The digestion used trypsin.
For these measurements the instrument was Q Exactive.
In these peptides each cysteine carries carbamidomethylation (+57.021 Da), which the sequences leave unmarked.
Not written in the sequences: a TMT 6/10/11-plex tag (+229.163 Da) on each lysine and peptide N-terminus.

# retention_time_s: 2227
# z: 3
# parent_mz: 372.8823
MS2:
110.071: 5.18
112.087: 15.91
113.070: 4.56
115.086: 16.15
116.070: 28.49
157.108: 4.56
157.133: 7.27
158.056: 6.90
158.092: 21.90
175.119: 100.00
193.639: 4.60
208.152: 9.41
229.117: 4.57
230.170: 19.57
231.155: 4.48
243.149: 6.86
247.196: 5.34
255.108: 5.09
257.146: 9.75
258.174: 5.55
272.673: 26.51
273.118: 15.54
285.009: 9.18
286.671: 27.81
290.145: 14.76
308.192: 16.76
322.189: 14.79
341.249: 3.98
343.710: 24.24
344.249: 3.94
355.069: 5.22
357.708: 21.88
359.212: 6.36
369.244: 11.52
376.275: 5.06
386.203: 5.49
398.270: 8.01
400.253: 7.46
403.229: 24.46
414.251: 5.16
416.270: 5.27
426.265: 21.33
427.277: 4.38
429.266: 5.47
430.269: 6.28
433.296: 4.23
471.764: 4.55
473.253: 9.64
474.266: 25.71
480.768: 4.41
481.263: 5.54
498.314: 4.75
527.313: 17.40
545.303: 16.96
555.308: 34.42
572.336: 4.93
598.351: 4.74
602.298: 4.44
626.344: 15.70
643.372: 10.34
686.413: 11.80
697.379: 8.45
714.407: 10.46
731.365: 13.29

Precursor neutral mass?
It is 1115.625 Da, since (m/z − 1.00728) × 3 gives that value.

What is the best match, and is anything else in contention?
- RGQ[Deamidated]AALDR [95%]

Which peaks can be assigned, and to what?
{"y1": 175.12, "y2": 290.15, "y3": 403.23, "y4": 474.27, "y5": 545.30, "y7": 731.37, "b1++": 193.64, "b3": 572.34, "b3++": 286.67, "b4": 643.37, "b4++": 322.19, "b5": 714.41, "b5++": 357.71, "b6++": 414.25, "b7++": 471.76, "y1-H2O": 157.11, "y1-NH3": 158.09, "y2-NH3": 273.12, "y3-NH3": 386.20, "b2-NH3": 426.27, "b3-NH3": 555.31, "b4-NH3": 626.34, "b5-NH3": 697.38, "a5": 686.41, "int. LD": 229.12, "Imm-R-NH3": 112.09, "cleaved tag": 230.17}

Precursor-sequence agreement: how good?
The deviation from the calculated m/z of 372.8823 is +0.1 ppm.

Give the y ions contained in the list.
y1, y2, y3, y4, y5 and y7.

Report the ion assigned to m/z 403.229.
The peak at m/z 403.229 belongs to y3, i.e. the last 3 residues (LDR), charge 1+.